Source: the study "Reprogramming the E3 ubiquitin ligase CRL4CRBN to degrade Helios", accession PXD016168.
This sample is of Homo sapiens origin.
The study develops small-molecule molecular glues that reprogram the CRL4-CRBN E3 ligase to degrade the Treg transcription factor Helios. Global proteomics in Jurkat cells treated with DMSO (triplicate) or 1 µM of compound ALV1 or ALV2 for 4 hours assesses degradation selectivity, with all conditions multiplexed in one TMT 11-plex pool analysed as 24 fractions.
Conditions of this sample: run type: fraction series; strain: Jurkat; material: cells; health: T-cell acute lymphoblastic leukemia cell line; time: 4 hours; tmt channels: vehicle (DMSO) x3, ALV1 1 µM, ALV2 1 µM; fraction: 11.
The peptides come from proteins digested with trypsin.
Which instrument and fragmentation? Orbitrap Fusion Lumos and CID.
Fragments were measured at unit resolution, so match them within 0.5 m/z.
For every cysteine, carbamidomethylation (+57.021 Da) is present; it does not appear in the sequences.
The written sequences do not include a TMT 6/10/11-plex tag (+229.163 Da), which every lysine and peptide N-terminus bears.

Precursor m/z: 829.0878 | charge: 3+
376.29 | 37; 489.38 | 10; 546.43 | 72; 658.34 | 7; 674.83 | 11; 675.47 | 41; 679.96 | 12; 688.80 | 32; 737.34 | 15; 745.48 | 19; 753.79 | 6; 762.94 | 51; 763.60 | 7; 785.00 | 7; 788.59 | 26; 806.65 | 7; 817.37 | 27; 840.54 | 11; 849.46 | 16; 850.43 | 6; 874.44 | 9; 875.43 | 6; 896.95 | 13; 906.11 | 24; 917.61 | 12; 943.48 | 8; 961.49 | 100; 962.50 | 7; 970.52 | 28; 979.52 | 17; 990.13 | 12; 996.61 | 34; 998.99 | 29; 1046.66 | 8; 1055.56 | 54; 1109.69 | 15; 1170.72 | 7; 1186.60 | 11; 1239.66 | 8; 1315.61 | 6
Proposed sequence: NENTEGSPQED[-18.0106]GVELEGLK (0.90)
Bond coverage: 11 of 18
Source protein: DNA topoisomerase 2-alpha (TOP2A, P11388)
Protein positions: 1241-1259
Observed mass: 2484.242 Da
What each peak is:
ion	m/z
y1	376.29
y2	489.38
y3	546.43
y4	675.47
y5	788.59
y6	917.61
y9	1170.72
y12++	762.94
y13++	806.65
b5	817.37
b6	874.44
b7	961.49
b9	1186.60
b10	1315.61
b10++	658.34
b13++	785.00
b14++	849.46
b15++	906.11
b16++	970.52
b17++	998.99
b18++	1055.56
b7-H2O	943.48
b14-H2O++	840.54
b15-H2O++	896.95
b17-H2O++	990.13
b18-H2O++	1046.66
b6 13C	875.43
b7 13C	962.50